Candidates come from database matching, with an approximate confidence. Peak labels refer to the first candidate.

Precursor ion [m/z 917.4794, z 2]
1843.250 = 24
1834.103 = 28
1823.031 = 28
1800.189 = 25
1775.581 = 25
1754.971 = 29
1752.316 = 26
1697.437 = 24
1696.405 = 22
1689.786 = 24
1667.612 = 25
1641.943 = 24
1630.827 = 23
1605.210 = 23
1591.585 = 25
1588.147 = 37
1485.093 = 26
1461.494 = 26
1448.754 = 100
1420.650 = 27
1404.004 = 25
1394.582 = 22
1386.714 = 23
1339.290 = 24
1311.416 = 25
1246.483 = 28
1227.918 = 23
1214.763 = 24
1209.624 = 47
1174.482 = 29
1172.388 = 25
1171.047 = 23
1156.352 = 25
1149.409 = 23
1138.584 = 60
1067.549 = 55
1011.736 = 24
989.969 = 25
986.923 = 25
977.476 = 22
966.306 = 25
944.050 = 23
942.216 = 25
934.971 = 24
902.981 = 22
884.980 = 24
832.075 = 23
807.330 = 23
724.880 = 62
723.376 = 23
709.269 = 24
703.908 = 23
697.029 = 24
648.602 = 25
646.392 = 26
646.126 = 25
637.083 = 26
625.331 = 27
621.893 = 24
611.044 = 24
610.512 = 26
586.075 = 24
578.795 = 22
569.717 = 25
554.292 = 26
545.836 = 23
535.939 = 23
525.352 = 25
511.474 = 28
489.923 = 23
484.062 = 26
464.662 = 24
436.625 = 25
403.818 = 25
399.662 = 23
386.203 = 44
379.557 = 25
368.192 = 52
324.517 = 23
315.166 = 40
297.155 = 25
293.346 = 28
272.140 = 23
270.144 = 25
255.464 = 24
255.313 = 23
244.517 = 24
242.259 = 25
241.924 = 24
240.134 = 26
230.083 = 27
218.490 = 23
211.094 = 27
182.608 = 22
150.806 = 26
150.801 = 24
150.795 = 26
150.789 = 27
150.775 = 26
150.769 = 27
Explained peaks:
y6: 646.39
y11: 1067.55
y12 +A: 1138.58
y13 +A: 1209.62
y16 +PAA: 1448.75
y16^2+: 724.88
b4: 315.17
b5 +A: 386.20
b7 +PA: 554.29
b8 +A: 625.33
b4-H2O: 297.16
b5-H2O: 368.19
internal AAP: 240.13
Proposed sequence: TAAAAPAAAAGGYSGPAFAIK, 90%
PTMs: none | Theoretical neutral mass: 1832.9421 Da | Precursor mass error: +1.2 ppm | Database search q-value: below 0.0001 | From protein: Phosphoglycerate dehydrogenase (CHLRE_07g344550v5, A0A2K3DKU5) | Protein positions: 72-92 | Measured neutral mass: 1832.944 Da | Residues the ladder does not order: T1-A4, P6-A7, G11-G15, P16-K21

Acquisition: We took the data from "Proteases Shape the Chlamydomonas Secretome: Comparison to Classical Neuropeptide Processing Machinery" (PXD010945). In terms of species, the sample is from Chlamydomonas reinhardtii. Experimental condition: material: soluble secretome of mating gametes; extract: SDS-PAGE gel slice, tryptic digest. Protein digestion was performed with trypsin. Acquisition was done on Orbitrap Fusion.